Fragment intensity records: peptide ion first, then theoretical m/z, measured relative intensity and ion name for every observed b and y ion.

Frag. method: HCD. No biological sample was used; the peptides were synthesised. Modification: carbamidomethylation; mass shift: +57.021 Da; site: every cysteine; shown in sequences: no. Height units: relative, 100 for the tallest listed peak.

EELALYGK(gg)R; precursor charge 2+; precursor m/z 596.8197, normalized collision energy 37
637.342 <100> y4;
750.426 <75> y5;
821.463 <65> y6;
259.092 <55> b2;
474.278 <46> y3;
934.547 <25> y7;
175.119 <22> y1;
372.177 <18> b3;
417.257 <5> y2;
443.214 <5> b4;
319.174 <2> y4²⁺;
375.716 <1> y5²⁺

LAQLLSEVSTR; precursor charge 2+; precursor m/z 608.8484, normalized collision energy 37
678.342 <100> y6;
791.426 <91> y7;
904.510 <62> y8;
313.187 <52> b3;
185.128 <24> b2;
462.267 <24> y4;
591.310 <20> y5;
175.119 <15> y1;
363.199 <15> y3;
1032.568 <14> y9;
426.271 <8> b4;
1103.605 <8> y10;
276.167 <5> y2;
296.158 <3> y5²⁺

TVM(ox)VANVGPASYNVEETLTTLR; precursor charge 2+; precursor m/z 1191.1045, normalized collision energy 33
1650.833 <100> y15;
1593.812 <47> y14;
348.159 <42> b3;
175.119 <16> y1;
1749.902 <16> y16;
201.123 <12> b2;
704.430 <12> y6;
833.473 <12> y7;
962.515 <12> y8;
1863.945 <12> y17;
447.227 <11> b4;
1175.627 <11> y10;
731.376 <10> b7;
1338.690 <10> y11;
632.307 <6> b6;
1061.584 <6> y9;
1425.722 <6> y12;
389.251 <5> y3;
490.298 <5> y4;
518.264 <4> b5;
288.203 <3> y2

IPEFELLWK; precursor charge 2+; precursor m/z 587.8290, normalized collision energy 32
531.287 <100> y8²⁺;
835.471 <28> y6;
964.514 <22> y7;
333.192 <18> y2;
1061.567 <17> y8;
729.382 <12> b6;
616.298 <11> b5;
147.113 <10> y1;
446.276 <7> y3;
559.360 <7> y4;
688.403 <6> y5;
211.144 <5> b2;
340.187 <2> b3

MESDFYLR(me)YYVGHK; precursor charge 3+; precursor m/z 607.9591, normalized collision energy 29
781.394 <100> y12²⁺;
845.915 <52> y13²⁺;
261.090 <20> b2;
680.364 <18> y10²⁺;
737.878 <9> y11²⁺;
341.193 <6> y3;
606.830 <5> y9²⁺;
147.113 <4> y1;
284.172 <3> y2;
440.262 <2> y4;
766.388 <2> y6;
348.122 <1> b3;
468.756 <1> y7²⁺;
525.298 <1> y8²⁺;
603.325 <1> y5

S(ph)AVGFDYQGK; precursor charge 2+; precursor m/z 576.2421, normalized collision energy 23
814.373 <100> y7;
338.111 <39> b3;
757.352 <14> y6;
457.224 <13> y8²⁺;
610.283 <13> y5;
913.441 <12> y8;
204.134 <7> y2;
239.043 <5> b2;
495.256 <5> y4;
395.133 <4> b4;
332.193 <2> y3;
147.113 <1> y1

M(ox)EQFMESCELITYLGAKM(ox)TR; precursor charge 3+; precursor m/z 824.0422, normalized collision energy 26
1033.491 <100> y17²⁺;
959.957 <88> y16²⁺;
894.437 <81> y15²⁺;
405.144 <62> b3;
829.916 <56> y14²⁺;
1097.521 <47> y18²⁺;
277.085 <36> b2;
1056.551 <27> y9;
552.212 <23> b4;
679.356 <23> y6;
786.400 <23> y13²⁺;
792.440 <14> y7;
955.503 <12> y8;
706.384 <11> y12²⁺;
528.779 <6> y9²⁺;
175.119 <5> y1;
1162.042 <5> y19²⁺;
396.723 <3> y7²⁺;
423.202 <3> y3;
478.255 <3> y8²⁺;
622.334 <3> y5;
641.863 <3> y11²⁺;
683.253 <3> b5

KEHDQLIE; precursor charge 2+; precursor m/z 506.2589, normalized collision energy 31
751.373 <100> b6;
376.190 <63> b6²⁺;
148.060 <33> y1;
261.145 <25> y2;
638.289 <23> b5;
319.648 <14> b5²⁺;
432.732 <13> b7²⁺;
864.457 <10> b7;
510.231 <7> b4

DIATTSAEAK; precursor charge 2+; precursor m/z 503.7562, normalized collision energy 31
778.394 <100> y8;
229.118 <88> b2;
606.309 <53> y6;
707.357 <51> y7;
147.113 <43> y1;
505.262 <22> y5;
218.150 <16> y2;
300.155 <14> b3;
418.230 <7> y4;
347.193 <4> y3

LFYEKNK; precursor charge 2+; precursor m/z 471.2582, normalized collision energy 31
681.361 <100> b5;
828.425 <40> y6;
518.293 <30> y4;
261.160 <15> b2;
553.266 <8> b4;
147.113 <3> y1;
414.716 <3> y6²⁺;
341.182 <1> y5²⁺

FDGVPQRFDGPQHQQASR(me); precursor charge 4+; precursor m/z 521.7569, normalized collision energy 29
555.945 <100> y14³⁺;
607.975 <36> y16³⁺;
646.317 <25> y17³⁺;
511.760 <22> y9²⁺;
320.124 <16> b3;
833.414 <14> y14²⁺;
263.103 <12> b2;
603.321 <8> y5;
644.304 <7> b6;
370.694 <6> y6²⁺;
475.262 <6> y4;
740.380 <6> y6;
588.968 <3> y15³⁺;
800.405 <3> b7;
347.204 <2> y3;
419.193 <2> b4;
189.135 <1> y1;
483.249 <1> y8²⁺;
569.273 <1> y10²⁺

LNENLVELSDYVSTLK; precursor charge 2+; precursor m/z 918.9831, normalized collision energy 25
1154.594 <100> y10;
1253.662 <81> y11;
912.467 <46> y8;
1025.551 <40> y9;
584.304 <30> b5;
471.220 <20> b4;
683.372 <17> b6;
448.277 <16> y4;
1366.746 <16> y12;
1480.789 <15> y13;
357.177 <14> b3;
228.134 <13> b2;
825.435 <12> y7;
812.415 <9> b7;
925.499 <8> b8;
710.408 <7> y6;
1609.832 <7> y14;
361.245 <4> y3;
547.345 <4> y5;
805.420 <4> y14²⁺;
147.113 <3> y1;
260.197 <3> y2;
862.441 <3> y15²⁺;
1012.531 <2> b9;
1127.558 <2> b10;
1389.690 <2> b12

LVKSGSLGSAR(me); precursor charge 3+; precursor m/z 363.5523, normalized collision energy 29
404.225 <100> y4;
748.395 <29> y8;
189.135 <19> y1;
347.204 <15> y3;
260.172 <14> y2;
438.749 <13> y9²⁺;
572.340 <11> b6;
517.309 <7> y5;
661.363 <7> y7;
174.106 <5> y3²⁺;
213.160 <5> b2;
488.283 <2> y10²⁺;
604.341 <2> y6;
485.308 <1> b5